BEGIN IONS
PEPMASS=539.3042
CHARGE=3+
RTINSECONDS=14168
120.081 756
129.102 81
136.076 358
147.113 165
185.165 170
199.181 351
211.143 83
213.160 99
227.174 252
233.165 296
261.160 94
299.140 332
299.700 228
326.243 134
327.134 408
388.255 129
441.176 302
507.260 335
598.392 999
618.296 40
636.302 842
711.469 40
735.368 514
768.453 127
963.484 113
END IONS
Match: LLVLAEELVESC[+57.0215]LK
Reliability: 99%
Other contenders: nothing close
Modified residues: carbamidomethylation on C12; Molecular formula: C72H126N16O23S; Bonds covered: 7 of 13; Source protein: Isoleucine--tRNA ligase (ileS, Q88Q92); Location: 267-280; Organism: Pseudomonas putida; Neutral mass: 1614.891 Da
Peak labels: y1-H2O = 129.102 | y1 = 147.113 | a2 = 199.181 | b2 = 227.174 | b3 = 326.243 | y4 = 507.260 | y5-H2O = 618.296 | y5 = 636.302 | y6 = 735.368 | b7 = 768.453

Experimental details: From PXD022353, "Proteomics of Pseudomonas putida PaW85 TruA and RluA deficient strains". In terms of species, the sample is from Pseudomonas putida KT2440. Sample details: strain: PaW85 (KT2440 isogenic); material: whole cells; genotype: wild type; medium: M9 glucose + casamino acids; time: mid-log phase. enzyme=trypsin. Data acquired on LTQ Orbitrap XL.